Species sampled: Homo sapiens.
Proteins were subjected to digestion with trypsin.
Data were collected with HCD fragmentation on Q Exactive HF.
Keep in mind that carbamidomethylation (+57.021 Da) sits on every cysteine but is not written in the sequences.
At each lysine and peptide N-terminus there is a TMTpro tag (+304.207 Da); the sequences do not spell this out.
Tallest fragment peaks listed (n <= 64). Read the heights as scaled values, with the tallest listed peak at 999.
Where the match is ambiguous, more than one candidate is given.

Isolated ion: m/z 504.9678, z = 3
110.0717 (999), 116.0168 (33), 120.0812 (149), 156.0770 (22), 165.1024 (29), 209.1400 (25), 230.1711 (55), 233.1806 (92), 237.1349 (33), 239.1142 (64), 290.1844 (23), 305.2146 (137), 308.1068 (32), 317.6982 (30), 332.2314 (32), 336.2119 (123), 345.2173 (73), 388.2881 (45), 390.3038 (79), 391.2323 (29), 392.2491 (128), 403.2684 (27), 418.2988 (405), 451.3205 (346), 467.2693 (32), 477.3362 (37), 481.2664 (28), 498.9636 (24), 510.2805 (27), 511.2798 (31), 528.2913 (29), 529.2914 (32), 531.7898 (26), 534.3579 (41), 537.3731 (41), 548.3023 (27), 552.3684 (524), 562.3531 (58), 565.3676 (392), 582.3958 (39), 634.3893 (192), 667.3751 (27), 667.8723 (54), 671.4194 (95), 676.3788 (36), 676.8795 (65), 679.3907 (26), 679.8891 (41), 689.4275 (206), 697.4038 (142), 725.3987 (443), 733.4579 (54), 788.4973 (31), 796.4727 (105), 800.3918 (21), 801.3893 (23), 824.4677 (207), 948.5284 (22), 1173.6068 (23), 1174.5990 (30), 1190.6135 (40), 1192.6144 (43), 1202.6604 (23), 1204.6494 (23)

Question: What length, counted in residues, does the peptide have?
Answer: Residue count: 7.

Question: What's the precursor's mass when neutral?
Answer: Computed: 1511.882 Da. Method: (m/z − 1.00728) × 3.

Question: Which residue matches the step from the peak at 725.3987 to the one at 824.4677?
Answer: The step is 99.0690; valine (V) has residue mass 99.0684 and matches it.

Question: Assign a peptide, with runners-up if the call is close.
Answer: LFCVHTK
Match probability: 0.99

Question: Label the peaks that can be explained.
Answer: 110.0717: immonium H, 120.0812: immonium F, 209.1400: internal-VH-CO, 237.1349: internal-VH, 239.1142: internal-HT, 305.2146: intact tag, 308.1068: internal-FC, 336.2119: y3-H2O++, 345.2173: y3++, 390.3038: a1, 418.2988: b1, 451.3205: y1, 481.2664: b5++, 498.9636: precursor-H2O+++, 531.7898: b6++, 534.3579: y2-H2O, 537.3731: a2, 548.3023: y6++, 552.3684: y2, 565.3676: b2, 671.4194: y3-H2O, 689.4275: y3, 697.4038: a3, 725.3987: b3, 788.4973: y4, 796.4727: a4, 824.4677: b4, 948.5284: y5

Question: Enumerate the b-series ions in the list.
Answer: b1, b2, b3, b4, b5 and b6.